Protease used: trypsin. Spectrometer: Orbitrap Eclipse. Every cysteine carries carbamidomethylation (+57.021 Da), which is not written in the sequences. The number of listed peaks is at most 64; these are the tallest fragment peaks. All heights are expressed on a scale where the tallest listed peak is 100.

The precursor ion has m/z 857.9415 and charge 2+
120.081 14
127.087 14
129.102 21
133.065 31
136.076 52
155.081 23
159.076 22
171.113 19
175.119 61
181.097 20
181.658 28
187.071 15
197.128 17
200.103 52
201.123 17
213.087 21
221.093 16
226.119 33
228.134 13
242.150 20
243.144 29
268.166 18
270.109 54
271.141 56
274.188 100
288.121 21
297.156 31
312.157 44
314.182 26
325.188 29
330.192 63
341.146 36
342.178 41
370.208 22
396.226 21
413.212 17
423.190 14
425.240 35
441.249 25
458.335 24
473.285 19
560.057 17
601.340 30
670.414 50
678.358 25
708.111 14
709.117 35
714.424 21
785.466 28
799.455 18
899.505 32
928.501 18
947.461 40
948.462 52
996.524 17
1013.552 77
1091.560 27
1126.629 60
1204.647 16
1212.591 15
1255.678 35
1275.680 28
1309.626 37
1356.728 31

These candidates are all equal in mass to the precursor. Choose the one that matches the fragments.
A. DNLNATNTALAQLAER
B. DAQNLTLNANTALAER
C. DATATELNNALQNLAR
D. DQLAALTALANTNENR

Best fit: C
b and y ions matched in the spectrum: 1 for A, 2 for B, 12 for C and 1 for D.

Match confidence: 99%
Labelled peaks:
a2	159.08
y1	175.12
b2	187.07
b3-H2O	270.11
b3	288.12
b4-H2O	341.15
internal-LNN	342.18
internal-LNNA	413.21
y4	473.29
y5	601.34
y6	714.42
y7	785.47
y8	899.51
y9-NH3	996.52
y9	1013.55
y10	1126.63
y11	1255.68
y12	1356.73